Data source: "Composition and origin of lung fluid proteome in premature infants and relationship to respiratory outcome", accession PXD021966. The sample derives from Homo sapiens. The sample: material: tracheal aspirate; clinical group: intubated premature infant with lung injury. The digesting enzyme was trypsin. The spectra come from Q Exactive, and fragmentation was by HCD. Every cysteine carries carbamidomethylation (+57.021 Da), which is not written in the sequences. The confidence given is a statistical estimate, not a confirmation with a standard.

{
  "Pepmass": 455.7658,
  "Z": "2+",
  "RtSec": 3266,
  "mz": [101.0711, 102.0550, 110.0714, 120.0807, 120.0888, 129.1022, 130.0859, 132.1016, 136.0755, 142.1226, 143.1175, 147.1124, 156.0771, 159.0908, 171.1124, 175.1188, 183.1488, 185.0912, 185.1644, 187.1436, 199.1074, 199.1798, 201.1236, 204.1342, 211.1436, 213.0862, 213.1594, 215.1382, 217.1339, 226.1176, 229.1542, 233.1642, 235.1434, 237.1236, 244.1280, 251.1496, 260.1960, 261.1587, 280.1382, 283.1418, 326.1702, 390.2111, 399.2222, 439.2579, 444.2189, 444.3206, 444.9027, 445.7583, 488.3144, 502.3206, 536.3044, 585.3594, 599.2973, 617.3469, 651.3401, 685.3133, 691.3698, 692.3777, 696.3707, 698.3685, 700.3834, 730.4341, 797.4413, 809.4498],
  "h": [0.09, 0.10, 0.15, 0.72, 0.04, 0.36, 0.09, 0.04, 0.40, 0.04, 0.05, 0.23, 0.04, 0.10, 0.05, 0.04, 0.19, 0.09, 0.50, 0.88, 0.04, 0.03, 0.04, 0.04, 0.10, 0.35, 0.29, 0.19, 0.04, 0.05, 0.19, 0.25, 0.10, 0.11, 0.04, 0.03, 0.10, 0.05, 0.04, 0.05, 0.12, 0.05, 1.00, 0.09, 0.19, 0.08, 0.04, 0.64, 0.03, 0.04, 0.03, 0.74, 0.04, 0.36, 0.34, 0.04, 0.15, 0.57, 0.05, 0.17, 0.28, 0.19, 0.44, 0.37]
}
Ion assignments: 399.2222 [y7(2+)], 585.3594 [y5], 797.4413 [y7], 129.1022 [y1-H2O], 700.3834 [y6], 147.1124 [y1], 183.1488 [a2], 326.1702 [b3], 211.1436 [b2], 130.0859 [y1-NH3], 244.1280 [y2-H2O], 536.3044 [b5]
What it could be:
  LPDPLLDK (confidence 99%)
Mods: none
Elemental formula: C42H71N9O13
Calculated mass: 909.5171 Da
Mass error: -0.1 ppm
Share of listed intensity explained: 29%
Backbone bonds with an ion: 5 of 7
From protein: Pulmonary surfactant-associated protein B (SFTPB, P07988)